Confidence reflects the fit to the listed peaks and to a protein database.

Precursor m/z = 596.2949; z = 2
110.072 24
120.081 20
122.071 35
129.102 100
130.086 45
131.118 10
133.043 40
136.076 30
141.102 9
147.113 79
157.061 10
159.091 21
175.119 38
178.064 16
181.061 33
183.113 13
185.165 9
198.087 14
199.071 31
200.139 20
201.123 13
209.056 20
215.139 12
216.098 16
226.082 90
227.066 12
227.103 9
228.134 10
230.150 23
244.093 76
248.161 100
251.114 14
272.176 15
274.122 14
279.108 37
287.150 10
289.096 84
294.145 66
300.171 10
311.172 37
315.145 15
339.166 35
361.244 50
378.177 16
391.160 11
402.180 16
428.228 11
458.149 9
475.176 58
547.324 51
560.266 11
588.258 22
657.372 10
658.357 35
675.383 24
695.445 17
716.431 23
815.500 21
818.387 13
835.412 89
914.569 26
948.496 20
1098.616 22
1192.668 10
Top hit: ENIC(+57.02)QWLTK - confident, 99%
Mods: carbamidomethylation on C4
Theoretical neutral mass: 1190.5754 Da
Backbone bonds with an ion: 7 of 8
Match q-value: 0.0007
Neutral mass: 1190.575 Da
Fragment annotation:
110.072 24 unknown
120.081 20 unknown
122.071 35 unknown
129.102 100 y1-H2O
130.086 45 y1-NH3
131.118 10 unknown
133.043 40 immonium C(cam)
136.076 30 unknown
141.102 9 unknown
147.113 79 y1
157.061 10 unknown
159.091 21 immonium W
175.119 38 unknown
178.064 16 unknown
181.061 33 unknown
183.113 13 unknown
185.165 9 unknown
198.087 14 unknown
199.071 31 unknown
200.139 20 NI-CO internal
201.123 13 unknown
209.056 20 unknown
215.139 12 LT internal
216.098 16 a2
226.082 90 b2-H2O
227.066 12 b2-NH3
227.103 9 unknown
228.134 10 NI internal
230.150 23 y2-H2O
244.093 76 b2
248.161 100 y2
251.114 14 unknown
272.176 15 WL-CO internal
274.122 14 IC(+57.02) internal
279.108 37 unknown
287.150 10 QW-CO internal
289.096 84 C(+57.02)Q internal
294.145 66 unknown
300.171 10 WL internal
311.172 37 unknown
315.145 15 QW internal
339.166 35 b3-H2O
361.244 50 y3
378.177 16 unknown
391.160 11 unknown
402.180 16 IC(+57.02)Q internal
428.228 11 QWL internal
458.149 9 unknown
475.176 58 C(+57.02)QW internal
547.324 51 y4
560.266 11 unknown
588.258 22 IC(+57.02)QW internal
657.372 10 y5-H2O
658.357 35 y5-NH3
675.383 24 y5
695.445 17 unknown
716.431 23 unknown
815.500 21 unknown
818.387 13 y6-NH3
835.412 89 y6
914.569 26 unknown
948.496 20 y7
1098.616 22 unknown
1192.668 10 unknown

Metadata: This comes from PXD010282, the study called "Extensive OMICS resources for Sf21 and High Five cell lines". Organisms in this study: Spodoptera frugiperda and Trichoplusia ni. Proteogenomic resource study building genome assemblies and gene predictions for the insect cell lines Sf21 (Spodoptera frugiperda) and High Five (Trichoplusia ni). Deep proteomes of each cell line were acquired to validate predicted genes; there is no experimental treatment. The sample: strain: Sf21; material: cells; extract: tryptic peptides, high pH reversed-phase prefractionated; method: MaxQuant Andromeda peak list, HCD FTMS. Digestion was done with trypsin. Fragment m/z values are singly charged equivalents where a charge could be assigned, and as recorded otherwise.